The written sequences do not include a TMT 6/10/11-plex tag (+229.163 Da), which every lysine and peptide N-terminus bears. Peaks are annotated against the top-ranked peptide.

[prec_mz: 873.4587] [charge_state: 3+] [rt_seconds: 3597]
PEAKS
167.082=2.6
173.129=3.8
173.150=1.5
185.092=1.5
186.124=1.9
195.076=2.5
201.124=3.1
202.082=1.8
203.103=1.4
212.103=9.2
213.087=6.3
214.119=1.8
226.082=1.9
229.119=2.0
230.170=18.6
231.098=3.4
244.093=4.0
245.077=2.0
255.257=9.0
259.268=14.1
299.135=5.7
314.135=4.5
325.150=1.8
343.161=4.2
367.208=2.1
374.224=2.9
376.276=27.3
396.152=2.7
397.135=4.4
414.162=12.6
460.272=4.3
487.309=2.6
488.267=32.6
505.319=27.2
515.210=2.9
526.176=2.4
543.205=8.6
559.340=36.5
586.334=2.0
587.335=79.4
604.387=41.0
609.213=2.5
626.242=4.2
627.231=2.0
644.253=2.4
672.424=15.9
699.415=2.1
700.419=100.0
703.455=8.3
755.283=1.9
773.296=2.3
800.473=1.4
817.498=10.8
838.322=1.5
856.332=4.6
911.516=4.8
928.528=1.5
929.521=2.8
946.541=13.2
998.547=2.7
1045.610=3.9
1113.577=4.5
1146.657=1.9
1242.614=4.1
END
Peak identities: 376.276 (y1), 505.319 (y2), 604.387 (y3), 703.455 (y4), 817.498 (y5), 946.541 (y6), 1045.610 (y7), 1146.657 (y8), 374.224 (b2), 488.267 (b3), 587.335 (b4), 700.419 (b5), 911.516 (b7), 998.547 (b8), 1113.577 (b9), 1242.614 (b10), 487.309 (y2-H2O), 800.473 (y5-NH3), 928.528 (y6-H2O), 929.521 (y6-NH3), 460.272 (a3), 559.340 (a4), 672.424 (a5), 173.129 (internal TV-CO), 186.124 (internal NV-CO), 201.124 (internal TV), 202.082 (internal SN), 203.103 (internal ET-CO), 212.103 (internal PN), 213.087 (internal ET-H2O), 214.119 (internal NV), 226.082 (internal EN-H2O), 229.119 (internal VE), 231.098 (internal ET), 244.093 (internal EN), 245.077 (internal DE), 299.135 (internal PNS), 325.150 (internal VEN-H2O), 343.161 (internal VEN), 414.162 (internal PNSD), 543.205 (internal PNSDE), 644.253 (internal PNSDET), 230.170 (intact tag)
Candidate: GSNVIPNSDETETVENVVEK - 0.99
Modified residues: only the fixed ones | Chemical formula: C105[13C]8H186N26[15N]2O42 | Precursor error: +2.1 ppm | Explained intensity: 88% | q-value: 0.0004 | Species: Pisum sativum | Precursor neutral mass: 2617.354 Da | Order not fixed by the main ion series: G1-S2, P6-N7, T11-E12

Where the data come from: Biological source: Lathyrus oleraceus subsp. oleraceus. Recorded for this sample: material: seed protein isolate. Digestion enzyme: trypsin. Recorded on Q Exactive.